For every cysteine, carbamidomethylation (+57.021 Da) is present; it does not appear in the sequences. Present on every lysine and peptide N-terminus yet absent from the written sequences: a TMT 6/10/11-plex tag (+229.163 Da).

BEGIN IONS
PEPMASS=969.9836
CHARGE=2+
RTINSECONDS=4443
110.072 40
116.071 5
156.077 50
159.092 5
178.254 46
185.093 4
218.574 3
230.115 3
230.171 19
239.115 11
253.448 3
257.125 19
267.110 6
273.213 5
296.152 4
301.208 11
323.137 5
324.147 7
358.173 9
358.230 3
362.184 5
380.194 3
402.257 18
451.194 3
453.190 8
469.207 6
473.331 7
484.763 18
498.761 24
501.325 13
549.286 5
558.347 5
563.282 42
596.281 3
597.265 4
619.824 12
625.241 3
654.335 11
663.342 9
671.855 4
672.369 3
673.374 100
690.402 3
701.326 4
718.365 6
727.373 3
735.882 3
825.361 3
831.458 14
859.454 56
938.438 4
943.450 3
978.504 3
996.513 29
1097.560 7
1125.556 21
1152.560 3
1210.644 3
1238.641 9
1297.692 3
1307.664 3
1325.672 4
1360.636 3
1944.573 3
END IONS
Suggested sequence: ATVGDWHELSQQTTH
Certainty: 99%
PTMs: only the fixed ones
Mass error: +4.7 ppm
Peptide ends: one end was not made by the enzyme
Residues the ladder does not order: none
Fragment matches:
| m/z | ion |
|---|---|
| 110.072 | imm H |
| 156.077 | y1 |
| 159.092 | imm W |
| 230.115 | internal QT |
| 230.171 | whole tag |
| 239.115 | y2-H2O |
| 257.125 | y2 |
| 267.110 | internal HE |
| 273.213 | a1 |
| 296.152 | internal WH-CO |
| 301.208 | b1 |
| 324.147 | internal WH |
| 358.173 | y3 |
| 362.184 | internal HEL-H2O |
| 380.194 | internal HEL |
| 402.257 | b2 |
| 453.190 | internal WHE |
| 469.207 | y4-NH3 |
| 473.331 | a3 |
| 498.761 | b7++ |
| 501.325 | b3 |
| 558.347 | b4 |
| 563.282 | b8++ |
| 596.281 | y5-H2O |
| 597.265 | y5-NH3 |
| 619.824 | b9++ |
| 654.335 | b10-H2O++ |
| 663.342 | b10++ |
| 673.374 | b5 |
| 701.326 | y6 |
| 718.365 | b11-H2O++ |
| 727.373 | b11++ |
| 831.458 | a6 |
| 859.454 | b6 |
| 943.450 | y8 |
| 978.504 | b7-H2O |
| 996.513 | b7 |
| 1097.560 | a8 |
| 1125.556 | b8 |
| 1210.644 | a9 |
| 1238.641 | b9 |
| 1307.664 | b10-H2O |
| 1325.672 | b10 |

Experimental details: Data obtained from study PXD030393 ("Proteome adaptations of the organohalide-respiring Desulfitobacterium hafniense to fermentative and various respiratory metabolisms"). Sample source (organism): Desulfitobacterium hafniense DCB-2. Enzymatic digestion was performed using trypsin. Instrument: Orbitrap Fusion Lumos (fragmentation by HCD).